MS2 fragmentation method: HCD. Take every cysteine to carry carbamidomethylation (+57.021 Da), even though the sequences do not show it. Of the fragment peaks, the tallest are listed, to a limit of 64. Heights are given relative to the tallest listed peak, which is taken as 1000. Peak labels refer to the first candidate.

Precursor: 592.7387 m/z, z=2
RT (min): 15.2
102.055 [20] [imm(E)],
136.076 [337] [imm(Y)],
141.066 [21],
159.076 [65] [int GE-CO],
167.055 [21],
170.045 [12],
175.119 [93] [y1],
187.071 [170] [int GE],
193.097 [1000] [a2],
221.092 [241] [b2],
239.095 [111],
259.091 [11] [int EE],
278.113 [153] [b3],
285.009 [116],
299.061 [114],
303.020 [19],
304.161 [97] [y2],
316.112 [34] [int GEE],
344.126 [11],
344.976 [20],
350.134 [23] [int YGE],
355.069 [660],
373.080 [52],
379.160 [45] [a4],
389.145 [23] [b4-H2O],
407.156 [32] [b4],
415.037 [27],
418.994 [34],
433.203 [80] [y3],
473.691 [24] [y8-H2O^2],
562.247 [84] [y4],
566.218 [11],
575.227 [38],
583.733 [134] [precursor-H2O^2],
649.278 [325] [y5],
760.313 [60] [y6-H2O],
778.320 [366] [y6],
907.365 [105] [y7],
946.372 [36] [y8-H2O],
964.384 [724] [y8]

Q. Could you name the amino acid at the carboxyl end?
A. R (arginine).

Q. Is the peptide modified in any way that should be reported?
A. None to report.

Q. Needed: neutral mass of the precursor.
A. 1183.463 Da = 2 × (m/z − 1.00728).

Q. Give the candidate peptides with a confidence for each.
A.
* GYGEESEEER	99%

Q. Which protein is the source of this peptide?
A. Secretogranin-1 (CHGB, P05060), residues 400 to 409.

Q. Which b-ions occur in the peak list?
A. b2, b3 and b4.

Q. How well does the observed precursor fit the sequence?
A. Theory gives m/z 592.7387; the error is then -0.1 ppm.